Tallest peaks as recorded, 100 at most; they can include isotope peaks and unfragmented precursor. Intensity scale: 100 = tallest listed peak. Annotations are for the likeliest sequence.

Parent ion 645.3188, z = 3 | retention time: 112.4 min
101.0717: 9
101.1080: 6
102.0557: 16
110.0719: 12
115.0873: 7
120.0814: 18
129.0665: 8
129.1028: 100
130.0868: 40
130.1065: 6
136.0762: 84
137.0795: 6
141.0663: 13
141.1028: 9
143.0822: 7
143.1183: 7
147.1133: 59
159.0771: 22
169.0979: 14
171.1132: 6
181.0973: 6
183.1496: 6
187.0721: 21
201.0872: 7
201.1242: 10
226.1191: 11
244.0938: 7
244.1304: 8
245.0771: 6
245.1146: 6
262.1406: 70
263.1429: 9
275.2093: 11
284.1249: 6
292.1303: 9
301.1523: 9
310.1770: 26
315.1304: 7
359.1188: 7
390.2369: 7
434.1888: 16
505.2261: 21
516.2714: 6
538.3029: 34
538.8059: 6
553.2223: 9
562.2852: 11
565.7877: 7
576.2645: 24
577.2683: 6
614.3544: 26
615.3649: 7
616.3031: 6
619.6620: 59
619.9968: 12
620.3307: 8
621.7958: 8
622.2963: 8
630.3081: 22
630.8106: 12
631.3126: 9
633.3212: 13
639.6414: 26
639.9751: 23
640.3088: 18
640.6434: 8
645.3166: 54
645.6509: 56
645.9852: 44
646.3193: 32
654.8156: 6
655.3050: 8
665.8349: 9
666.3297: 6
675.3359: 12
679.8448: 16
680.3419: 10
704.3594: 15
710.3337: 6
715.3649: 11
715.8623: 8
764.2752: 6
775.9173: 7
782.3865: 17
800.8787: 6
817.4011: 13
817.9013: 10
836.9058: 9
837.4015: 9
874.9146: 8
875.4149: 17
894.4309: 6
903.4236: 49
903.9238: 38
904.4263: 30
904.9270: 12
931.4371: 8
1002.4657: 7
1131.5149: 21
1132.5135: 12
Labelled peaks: 129.10 (y1-H2O), 136.08 (imm(Y)), 262.14 (y2), 147.11 (y1), 645.65 (p+++ M+1), 645.32 (p+++), 903.42 (y16++), 645.99 (p+++ M+2), 130.09 (y1-NH3), 903.92 (y16++ M+1), 646.32 (p+++ M+3), 904.43 (y16++ M+2), 639.64 (p-NH3+++), 576.26 (y6), 639.98 (p-NH3+++ M+1), 630.31 (b10++), 505.23 (y5), 640.31 (p-NH3+++ M+2), 875.41 (y9), 434.19 (y4), 679.84 (b11++), 102.06 (imm(E)), 169.10 (b2-NH3), 817.40 (y14++), 904.93 (y16++ M+3), 675.34 (y7), 630.81 (b10++ M+1), 715.36 (b12++), 817.90 (y14++ M+1), 680.34 (b11++ M+1), 263.14 (y2 M+1), 101.07 (AG-CO internal), 837.40 (b15++ M+1), 301.15 (b3), 631.31 (b10++ M+2), 836.91 (b15++), 622.30 (b10-NH3++ M+1), 621.80 (b10-NH3++), 244.13 (y2-H2O), 715.86 (b12++ M+1), 874.91 (y15++), 640.64 (p-NH3+++ M+3), 129.07 (AG internal), 115.09 (AA-CO internal), 201.09 (AE internal), 359.12 (AGDD internal), 315.13 (AAGD internal), 565.79 (b9++), 143.12 (VA-CO internal), 244.09 (AGD internal), 143.08 (AA internal), 130.11 (y1-H2O M+1), 577.27 (y6 M+1), 101.11 (a1), 245.11 (y2-NH3), 137.08 (imm(Y) M+1), 171.11 (VA internal), 284.12 (b3-NH3)
Best hit: KGDYYRYLAEVAAGDDK (confidence 99%)
Modified residues: none
Chemical formula: C86H128N22O29
Precursor mass error: +6.6 ppm
Observed mass: 1932.935 Da
Order not shown by the fragments: Y4-L8, G14-D15

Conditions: Sample source (organism): Homo sapiens. Sample conditions: method: Q Exactive, LC-MS/MS. The peptide ions were fragmented by HCD.